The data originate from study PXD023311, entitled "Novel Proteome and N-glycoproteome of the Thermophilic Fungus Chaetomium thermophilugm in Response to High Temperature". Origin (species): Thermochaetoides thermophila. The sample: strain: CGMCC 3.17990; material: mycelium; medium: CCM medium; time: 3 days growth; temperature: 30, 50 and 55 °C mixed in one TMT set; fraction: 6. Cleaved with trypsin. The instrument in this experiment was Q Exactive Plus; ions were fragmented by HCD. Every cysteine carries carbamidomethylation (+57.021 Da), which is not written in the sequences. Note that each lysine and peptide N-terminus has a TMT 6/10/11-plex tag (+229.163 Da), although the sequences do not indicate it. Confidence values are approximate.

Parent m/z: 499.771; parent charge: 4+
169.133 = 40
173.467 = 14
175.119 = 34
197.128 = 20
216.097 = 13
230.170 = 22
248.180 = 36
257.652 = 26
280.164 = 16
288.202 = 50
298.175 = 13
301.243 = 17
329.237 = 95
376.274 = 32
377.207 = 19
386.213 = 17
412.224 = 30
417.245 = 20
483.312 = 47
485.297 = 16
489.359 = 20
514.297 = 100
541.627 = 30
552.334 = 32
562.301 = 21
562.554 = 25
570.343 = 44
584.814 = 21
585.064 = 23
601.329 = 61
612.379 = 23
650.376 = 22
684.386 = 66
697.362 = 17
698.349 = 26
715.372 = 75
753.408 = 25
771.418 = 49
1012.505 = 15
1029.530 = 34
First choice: VPGSNSPVTNVNSPEIR (high)
Molecular formula: C82[13C]4H143N24[15N]O29; Calculated monoisotopic mass: 1995.0588 Da; Share of listed intensity explained: 73%; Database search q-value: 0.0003; Protein's organism: Chaetomium thermophilum; Observed mass: 1995.055 Da; Order not shown by the fragments: P2-G3, P7-V8, T9-V11
Matched peaks: 169.133 = int. PV-CO; 175.119 = y1; 197.128 = int. PV; 216.097 = int. TN; 230.170 = tag ion; 257.652 = y4^2+; 280.164 = int. PVT-H2O; 288.202 = y2; 298.175 = int. PVT; 301.243 = a1; 329.237 = b1; 417.245 = y3; 483.312 = b3; 514.297 = y4; 552.334 = b4-H2O; 570.343 = b4; 601.329 = y5; 684.386 = b5; 697.362 = y6-H2O; 698.349 = y6-NH3; 715.372 = y6; 753.408 = b6-H2O; 771.418 = b6; 1012.505 = y9-NH3; 1029.530 = y9